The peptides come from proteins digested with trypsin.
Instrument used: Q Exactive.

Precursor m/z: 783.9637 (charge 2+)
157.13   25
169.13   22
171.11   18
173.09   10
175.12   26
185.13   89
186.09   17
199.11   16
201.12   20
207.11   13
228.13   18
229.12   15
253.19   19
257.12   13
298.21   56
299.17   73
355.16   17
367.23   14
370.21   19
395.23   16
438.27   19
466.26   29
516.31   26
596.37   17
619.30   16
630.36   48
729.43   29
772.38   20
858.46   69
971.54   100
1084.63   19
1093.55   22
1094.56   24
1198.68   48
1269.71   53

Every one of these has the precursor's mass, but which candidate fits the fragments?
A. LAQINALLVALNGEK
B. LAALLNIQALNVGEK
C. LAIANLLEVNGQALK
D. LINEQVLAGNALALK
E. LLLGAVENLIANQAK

C fits best. Matched b and y ions stand at 1 for A, 5 for B, 11 for C, 0 for D and 0 for E.

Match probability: 99%
Identified fragments:
| m/z | ion |
|---|---|
| 157.13 | a2 |
| 185.13 | b2 |
| 186.09 | int. AN |
| 201.12 | int. EV-CO |
| 228.13 | int. NL |
| 229.12 | int. EV |
| 257.12 | int. GQA |
| 298.21 | b3 |
| 299.17 | int. IAN |
| 370.21 | int. AIAN |
| 466.26 | b5-NH3 |
| 516.31 | y5 |
| 596.37 | b6 |
| 630.36 | y6 |
| 729.43 | y7 |
| 858.46 | y8 |
| 971.54 | y9 |
| 1084.63 | y10 |
| 1198.68 | y11 |
| 1269.71 | y12 |